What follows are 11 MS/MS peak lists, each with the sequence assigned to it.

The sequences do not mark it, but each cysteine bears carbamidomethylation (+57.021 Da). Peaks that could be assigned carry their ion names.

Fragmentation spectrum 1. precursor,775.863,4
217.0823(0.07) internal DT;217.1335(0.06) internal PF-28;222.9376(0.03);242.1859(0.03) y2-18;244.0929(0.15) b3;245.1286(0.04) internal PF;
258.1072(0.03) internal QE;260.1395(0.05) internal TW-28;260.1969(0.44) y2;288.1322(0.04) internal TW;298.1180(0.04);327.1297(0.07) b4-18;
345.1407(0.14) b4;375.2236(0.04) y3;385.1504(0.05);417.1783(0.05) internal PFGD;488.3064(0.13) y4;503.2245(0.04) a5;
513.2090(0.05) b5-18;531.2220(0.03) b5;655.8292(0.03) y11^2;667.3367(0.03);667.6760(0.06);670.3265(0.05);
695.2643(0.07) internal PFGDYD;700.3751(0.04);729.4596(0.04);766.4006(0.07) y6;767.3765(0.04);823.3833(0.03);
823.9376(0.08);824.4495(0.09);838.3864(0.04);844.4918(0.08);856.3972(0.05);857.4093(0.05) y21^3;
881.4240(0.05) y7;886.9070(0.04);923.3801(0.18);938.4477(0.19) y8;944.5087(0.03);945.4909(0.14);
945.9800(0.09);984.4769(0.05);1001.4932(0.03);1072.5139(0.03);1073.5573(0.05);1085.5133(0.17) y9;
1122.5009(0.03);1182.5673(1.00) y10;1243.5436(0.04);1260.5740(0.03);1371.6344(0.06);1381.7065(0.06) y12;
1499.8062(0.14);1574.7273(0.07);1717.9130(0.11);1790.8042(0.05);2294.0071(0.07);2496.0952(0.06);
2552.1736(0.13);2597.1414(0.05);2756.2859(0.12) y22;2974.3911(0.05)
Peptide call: GADTWQEFHKQEFDAKPFGDYDIDIK
Chance of being right: 0.99
Lower-ranked matches: n/a
Explained intensity: 59% | Order taken from the database: G1-D3, Q6-D14, Y21-D22, I25-K26

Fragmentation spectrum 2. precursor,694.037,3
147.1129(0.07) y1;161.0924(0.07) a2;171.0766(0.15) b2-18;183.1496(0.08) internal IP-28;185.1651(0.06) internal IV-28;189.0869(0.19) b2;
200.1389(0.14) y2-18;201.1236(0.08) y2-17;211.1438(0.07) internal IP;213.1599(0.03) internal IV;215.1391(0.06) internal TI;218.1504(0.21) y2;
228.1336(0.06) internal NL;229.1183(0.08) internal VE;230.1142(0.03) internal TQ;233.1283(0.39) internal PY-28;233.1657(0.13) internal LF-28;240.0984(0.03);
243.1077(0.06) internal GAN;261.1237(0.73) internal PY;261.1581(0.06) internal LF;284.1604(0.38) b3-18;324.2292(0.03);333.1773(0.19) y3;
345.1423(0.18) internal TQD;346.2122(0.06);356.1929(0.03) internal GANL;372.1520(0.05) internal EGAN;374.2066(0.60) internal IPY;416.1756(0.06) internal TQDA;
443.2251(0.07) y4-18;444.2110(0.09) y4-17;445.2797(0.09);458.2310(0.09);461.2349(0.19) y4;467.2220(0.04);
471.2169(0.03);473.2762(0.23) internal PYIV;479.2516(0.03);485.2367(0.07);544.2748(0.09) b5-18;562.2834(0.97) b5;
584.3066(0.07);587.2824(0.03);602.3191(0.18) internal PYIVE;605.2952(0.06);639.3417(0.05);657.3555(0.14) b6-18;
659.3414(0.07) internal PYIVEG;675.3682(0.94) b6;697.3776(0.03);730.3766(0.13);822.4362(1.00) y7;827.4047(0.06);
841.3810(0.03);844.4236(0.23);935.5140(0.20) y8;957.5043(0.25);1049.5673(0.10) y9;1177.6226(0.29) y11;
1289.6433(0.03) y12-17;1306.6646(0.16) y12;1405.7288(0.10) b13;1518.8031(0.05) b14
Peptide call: STIPYIVEGANLFITQDAK
Chance of being right: 0.99
Lower-ranked matches: n/a
Explained intensity: 87% | Order taken from the database: S1-T2, I3-Y5, G9-A10

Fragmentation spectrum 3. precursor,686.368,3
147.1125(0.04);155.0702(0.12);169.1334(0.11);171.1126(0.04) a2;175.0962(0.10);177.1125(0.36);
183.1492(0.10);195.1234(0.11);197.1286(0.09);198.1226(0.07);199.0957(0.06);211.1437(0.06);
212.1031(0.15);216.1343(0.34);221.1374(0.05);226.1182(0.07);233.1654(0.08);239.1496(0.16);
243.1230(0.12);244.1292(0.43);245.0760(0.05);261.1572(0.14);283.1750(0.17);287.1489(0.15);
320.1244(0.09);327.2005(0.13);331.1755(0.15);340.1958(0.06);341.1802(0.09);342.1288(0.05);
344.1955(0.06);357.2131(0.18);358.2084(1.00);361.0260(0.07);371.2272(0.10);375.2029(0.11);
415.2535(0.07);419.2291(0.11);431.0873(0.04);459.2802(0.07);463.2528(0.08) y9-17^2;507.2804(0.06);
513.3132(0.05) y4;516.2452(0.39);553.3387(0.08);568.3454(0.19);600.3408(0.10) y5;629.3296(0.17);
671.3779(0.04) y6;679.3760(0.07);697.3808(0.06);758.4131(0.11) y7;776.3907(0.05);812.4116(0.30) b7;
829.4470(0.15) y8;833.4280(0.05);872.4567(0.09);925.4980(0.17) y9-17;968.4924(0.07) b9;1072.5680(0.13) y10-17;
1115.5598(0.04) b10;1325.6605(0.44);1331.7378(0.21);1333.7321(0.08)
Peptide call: PTELEELVGFIASASPQIR
Chance of being right: 0.90
Lower-ranked matches: n/a
Explained intensity: 15% | Order taken from the database: P1-L7, V8-G9, P16-R19

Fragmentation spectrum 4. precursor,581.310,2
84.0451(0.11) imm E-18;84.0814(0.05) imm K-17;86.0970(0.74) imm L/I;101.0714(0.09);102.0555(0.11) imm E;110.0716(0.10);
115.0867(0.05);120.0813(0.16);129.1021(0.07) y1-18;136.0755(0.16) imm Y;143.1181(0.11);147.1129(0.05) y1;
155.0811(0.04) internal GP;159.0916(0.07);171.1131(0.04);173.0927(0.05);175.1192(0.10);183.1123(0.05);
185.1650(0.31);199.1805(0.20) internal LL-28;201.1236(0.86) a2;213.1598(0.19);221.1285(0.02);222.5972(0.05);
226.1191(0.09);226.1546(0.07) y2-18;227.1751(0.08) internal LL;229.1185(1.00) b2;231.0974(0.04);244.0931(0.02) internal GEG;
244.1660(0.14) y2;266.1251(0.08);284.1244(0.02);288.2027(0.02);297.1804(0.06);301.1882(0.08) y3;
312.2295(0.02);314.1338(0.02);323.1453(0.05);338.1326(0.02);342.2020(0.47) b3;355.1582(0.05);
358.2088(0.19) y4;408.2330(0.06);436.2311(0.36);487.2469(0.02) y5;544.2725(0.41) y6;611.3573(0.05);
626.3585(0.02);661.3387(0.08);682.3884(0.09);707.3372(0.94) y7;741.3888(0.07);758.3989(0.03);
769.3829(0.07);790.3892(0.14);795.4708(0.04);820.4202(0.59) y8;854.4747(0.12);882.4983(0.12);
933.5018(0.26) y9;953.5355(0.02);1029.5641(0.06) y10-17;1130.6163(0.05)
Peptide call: DLLLYGEGGPK
Chance of being right: 0.99
Lower-ranked matches: n/a
Explained intensity: 68% | Order taken from the database: D1-L2

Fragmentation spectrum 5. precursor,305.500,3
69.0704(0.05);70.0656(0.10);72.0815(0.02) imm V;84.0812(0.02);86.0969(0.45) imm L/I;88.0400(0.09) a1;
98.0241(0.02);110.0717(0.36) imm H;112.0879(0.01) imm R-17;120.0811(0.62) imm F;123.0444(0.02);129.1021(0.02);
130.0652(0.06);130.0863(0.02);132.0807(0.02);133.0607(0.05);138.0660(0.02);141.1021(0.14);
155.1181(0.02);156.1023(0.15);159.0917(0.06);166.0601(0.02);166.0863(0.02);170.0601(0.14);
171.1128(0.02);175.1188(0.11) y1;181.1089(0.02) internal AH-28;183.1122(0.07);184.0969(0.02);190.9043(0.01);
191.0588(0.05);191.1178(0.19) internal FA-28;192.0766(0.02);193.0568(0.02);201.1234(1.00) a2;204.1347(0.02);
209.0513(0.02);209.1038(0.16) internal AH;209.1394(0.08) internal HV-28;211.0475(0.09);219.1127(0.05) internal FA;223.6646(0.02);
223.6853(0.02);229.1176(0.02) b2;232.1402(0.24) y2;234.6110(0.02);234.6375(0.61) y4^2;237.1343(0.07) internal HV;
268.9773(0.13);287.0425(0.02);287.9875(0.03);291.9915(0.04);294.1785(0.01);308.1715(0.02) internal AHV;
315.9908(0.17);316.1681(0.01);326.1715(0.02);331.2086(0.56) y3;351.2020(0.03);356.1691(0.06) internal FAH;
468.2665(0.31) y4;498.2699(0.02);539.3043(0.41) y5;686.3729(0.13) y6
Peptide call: DIFAHVGR
Chance of being right: 0.99
Lower-ranked matches: n/a
Explained intensity: 75% | Order taken from the database: D1-I2

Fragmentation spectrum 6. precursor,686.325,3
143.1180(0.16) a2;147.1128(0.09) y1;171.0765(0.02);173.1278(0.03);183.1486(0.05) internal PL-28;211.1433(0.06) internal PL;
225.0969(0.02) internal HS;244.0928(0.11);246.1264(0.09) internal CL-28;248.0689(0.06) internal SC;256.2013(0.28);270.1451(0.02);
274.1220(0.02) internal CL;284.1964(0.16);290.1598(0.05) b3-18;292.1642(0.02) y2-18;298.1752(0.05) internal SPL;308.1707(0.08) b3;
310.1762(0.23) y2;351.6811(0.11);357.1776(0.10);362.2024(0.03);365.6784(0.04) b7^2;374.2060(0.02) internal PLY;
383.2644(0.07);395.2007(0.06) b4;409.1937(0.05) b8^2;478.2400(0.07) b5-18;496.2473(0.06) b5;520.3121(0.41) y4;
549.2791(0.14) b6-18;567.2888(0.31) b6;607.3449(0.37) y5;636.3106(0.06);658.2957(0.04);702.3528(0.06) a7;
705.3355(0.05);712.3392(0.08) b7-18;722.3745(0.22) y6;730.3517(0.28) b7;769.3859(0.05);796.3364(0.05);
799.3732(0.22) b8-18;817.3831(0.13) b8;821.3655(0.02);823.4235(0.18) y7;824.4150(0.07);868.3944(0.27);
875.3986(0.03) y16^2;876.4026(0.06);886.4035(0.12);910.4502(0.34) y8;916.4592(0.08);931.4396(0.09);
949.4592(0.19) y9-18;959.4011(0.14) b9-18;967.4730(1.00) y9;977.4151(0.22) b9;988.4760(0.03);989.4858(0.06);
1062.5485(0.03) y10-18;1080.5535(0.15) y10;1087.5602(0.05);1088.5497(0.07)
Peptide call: GIHSTAYSCLGSTDSPLYK
Chance of being right: 0.99
Lower-ranked matches: n/a
Explained intensity: 73% | Order taken from the database: G1-H3, P16-L17

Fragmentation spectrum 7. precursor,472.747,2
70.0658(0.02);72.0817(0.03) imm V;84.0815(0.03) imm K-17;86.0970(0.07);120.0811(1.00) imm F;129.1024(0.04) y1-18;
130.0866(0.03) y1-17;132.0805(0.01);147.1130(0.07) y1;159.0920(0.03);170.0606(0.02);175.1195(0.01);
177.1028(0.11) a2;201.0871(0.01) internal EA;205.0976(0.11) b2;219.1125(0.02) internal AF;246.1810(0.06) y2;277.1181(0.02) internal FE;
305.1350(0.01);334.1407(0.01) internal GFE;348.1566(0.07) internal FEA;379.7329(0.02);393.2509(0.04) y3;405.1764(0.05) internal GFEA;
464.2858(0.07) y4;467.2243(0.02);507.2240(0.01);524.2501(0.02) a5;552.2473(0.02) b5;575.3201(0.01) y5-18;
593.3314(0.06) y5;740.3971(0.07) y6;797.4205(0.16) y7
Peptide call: FGFEAFVK
Chance of being right: 0.99
Lower-ranked matches: n/a
Explained intensity: 90% | Order taken from the database: none

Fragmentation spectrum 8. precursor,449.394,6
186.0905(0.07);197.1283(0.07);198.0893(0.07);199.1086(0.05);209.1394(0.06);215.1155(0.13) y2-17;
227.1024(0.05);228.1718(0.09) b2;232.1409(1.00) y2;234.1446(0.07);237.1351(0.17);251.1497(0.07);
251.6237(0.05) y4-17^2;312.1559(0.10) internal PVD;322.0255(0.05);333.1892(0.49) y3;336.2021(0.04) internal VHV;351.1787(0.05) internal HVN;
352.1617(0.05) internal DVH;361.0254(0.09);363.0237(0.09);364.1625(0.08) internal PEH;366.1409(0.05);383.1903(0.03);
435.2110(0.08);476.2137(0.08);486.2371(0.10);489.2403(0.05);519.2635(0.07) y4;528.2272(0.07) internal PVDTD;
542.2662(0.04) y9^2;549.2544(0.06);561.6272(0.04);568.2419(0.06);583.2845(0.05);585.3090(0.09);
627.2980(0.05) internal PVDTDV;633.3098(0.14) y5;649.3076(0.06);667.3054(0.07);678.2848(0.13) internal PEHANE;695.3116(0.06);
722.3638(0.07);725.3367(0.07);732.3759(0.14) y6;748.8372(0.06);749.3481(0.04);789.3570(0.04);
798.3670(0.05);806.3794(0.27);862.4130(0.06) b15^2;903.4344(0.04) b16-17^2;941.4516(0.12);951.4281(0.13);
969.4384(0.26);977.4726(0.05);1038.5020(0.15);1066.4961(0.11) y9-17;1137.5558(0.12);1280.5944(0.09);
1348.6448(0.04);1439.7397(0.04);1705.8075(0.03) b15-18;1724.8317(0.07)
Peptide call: VKPEHANEKYPVDTDVHVNWTGR
Chance of being right: 0.90
Lower-ranked matches: n/a
Explained intensity: 46% | Order taken from the database: V1-K2, P3-T14, V16-H17, G22-R23

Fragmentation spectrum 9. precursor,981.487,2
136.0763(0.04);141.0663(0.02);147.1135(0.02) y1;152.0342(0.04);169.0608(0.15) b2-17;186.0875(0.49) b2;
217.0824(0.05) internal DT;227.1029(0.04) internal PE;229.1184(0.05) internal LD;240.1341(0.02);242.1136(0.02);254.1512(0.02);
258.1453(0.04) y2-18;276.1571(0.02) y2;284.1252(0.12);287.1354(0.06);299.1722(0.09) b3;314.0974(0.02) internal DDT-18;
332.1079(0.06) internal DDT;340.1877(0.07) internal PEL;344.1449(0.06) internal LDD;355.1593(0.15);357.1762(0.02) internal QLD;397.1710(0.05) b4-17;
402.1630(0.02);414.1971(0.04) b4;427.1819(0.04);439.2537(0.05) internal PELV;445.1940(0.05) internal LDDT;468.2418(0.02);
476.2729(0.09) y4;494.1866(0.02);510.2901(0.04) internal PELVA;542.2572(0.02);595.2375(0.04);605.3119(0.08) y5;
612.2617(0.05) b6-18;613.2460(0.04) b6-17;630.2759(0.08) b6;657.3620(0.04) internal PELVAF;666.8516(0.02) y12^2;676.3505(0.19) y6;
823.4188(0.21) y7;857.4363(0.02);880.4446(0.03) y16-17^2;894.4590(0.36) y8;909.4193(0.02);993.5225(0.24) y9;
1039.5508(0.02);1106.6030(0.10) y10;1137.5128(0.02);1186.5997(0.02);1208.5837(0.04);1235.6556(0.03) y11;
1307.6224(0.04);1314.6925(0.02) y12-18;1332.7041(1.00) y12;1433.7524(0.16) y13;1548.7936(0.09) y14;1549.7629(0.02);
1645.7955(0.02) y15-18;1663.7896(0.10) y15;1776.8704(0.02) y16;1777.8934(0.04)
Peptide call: GQLDDTPELVAFAESLEK
Chance of being right: 0.99
Lower-ranked matches: n/a
Explained intensity: 84% | Order taken from the database: G1-Q2, S15-L16

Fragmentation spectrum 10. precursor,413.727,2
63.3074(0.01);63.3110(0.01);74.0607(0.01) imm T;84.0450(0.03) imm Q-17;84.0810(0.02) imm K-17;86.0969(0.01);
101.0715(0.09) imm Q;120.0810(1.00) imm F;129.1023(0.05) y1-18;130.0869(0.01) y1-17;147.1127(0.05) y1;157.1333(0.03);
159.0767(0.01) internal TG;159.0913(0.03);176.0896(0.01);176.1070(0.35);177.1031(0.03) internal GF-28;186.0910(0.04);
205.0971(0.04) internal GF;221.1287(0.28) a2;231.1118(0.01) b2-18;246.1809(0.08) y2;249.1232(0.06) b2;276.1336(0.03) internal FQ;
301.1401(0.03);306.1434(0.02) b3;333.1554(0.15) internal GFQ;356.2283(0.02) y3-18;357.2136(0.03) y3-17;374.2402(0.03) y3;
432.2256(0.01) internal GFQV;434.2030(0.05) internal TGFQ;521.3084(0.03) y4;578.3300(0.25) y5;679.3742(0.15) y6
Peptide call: FTGFQVK
Chance of being right: 0.99
Lower-ranked matches: n/a
Explained intensity: 83% | Order taken from the database: none

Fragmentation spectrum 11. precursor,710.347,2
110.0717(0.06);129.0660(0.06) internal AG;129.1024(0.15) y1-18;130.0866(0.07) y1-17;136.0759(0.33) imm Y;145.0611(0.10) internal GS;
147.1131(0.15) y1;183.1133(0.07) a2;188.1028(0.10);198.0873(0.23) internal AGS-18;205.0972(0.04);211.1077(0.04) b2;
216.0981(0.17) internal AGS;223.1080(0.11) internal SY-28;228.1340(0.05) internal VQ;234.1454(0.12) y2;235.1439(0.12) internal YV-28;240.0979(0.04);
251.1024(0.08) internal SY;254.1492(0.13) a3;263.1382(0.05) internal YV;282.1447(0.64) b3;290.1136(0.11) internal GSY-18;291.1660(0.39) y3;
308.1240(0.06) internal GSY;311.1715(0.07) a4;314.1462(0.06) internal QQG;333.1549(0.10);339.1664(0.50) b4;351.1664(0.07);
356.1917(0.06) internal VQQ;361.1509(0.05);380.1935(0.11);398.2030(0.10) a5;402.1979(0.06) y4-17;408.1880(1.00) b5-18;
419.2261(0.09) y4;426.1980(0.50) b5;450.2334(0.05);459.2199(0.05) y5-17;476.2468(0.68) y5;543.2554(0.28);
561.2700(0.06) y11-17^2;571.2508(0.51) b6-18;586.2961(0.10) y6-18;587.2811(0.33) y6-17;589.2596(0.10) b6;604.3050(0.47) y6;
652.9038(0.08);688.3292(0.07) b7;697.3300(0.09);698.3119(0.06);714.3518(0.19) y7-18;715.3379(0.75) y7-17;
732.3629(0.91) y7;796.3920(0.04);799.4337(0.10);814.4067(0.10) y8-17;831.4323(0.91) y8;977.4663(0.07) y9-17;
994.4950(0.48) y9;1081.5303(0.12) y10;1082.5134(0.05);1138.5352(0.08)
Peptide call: [-17.0265]-QVAGSYVQQGQGSK
Chance of being right: 0.99
Lower-ranked matches: n/a
Explained intensity: 89% | Order taken from the database: Q1-V2

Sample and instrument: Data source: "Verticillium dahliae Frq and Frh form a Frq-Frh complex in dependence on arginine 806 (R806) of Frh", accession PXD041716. Organism: Verticillium dahliae JR2. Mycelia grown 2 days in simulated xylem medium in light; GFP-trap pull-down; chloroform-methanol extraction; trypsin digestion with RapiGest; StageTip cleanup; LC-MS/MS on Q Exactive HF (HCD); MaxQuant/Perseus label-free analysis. Protease used: trypsin. Recorded on Q Exactive HF. Multiply charged fragments may be listed at their singly charged m/z, since the data were charge-deconvoluted.